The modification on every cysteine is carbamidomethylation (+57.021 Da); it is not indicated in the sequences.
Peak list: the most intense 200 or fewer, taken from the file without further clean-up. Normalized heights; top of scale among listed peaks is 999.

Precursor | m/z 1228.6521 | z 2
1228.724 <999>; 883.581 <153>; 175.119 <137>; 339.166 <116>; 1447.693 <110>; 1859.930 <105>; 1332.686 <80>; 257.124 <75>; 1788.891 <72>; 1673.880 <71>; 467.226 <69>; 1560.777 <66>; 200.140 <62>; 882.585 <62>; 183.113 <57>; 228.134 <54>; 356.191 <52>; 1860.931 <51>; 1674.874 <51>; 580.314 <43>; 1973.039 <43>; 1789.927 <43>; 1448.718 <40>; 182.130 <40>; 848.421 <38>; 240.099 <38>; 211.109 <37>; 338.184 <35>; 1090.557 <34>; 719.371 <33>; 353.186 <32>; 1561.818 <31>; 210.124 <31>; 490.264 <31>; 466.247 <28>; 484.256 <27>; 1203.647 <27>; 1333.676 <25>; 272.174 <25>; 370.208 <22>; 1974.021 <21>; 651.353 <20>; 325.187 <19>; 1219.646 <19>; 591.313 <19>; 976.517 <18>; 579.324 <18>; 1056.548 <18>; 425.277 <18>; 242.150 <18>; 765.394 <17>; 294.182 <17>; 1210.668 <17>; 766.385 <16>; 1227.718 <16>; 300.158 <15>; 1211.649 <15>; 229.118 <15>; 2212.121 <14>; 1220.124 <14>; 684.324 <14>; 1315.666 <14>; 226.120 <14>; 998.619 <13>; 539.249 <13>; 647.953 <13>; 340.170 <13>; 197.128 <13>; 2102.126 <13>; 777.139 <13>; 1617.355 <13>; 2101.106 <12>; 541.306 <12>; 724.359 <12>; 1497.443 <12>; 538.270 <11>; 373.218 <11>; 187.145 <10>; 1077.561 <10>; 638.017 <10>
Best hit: QVQQLADLIDEINKEQTSLDR (confidence 0.90)
Mods: none
Formula: C103H174N30O39
Matched intensity: 50%
Cleavages seen: 17 of 20
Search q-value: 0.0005
Observed mass: 2455.290 Da
Residues whose order the peaks leave open: Q1-V2, S18-D20
Peak labels: y1 (175.119) | a2 (200.140) | b2-H2O (210.124) | b2-NH3 (211.109) | b2 (228.134) | int. DL (229.118) | int. QL (242.150) | int. QQ (257.124) | int. LAD (300.158) | b3-H2O (338.184) | b3-NH3 (339.166) | b3-NH3 13C (340.170) | b3 (356.191) | int. QQL (370.208) | b4-H2O (466.247) | b4-NH3 (467.226) | b4 (484.256) | y4 (490.264) | b5-H2O (579.324) | b5-NH3 (580.314) | y5 (591.313) | b6-NH3 (651.353) | y6 (719.371) | y12++ (724.359) | b7-H2O (765.394) | b7-NH3 (766.385) | y7 (848.421) | y8 (976.517) | y9 (1090.557) | y10 (1203.647) | precursor-H2O++ (1219.646) | precursor-NH3++ (1220.124) | y11-NH3 (1315.666) | y11 (1332.686) | y12 (1447.693) | y13 (1560.777) | y14 (1673.880) | y14 13C (1674.874) | y15 (1788.891) | y16 (1859.930) | y16 13C (1860.931) | y17 (1973.039) | y18 (2101.106) | y18 13C (2102.126) | y19-NH3 (2212.121)

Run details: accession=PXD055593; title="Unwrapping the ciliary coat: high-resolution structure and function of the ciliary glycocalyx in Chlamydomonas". The sample was taken from Chlamydomonas reinhardtii. Sample details: strain: M32; genotype: wild type; material: isolated cilia. enzyme=trypsin. The mass spectrometer used was Q Exactive HF, with HCD as the fragmentation method.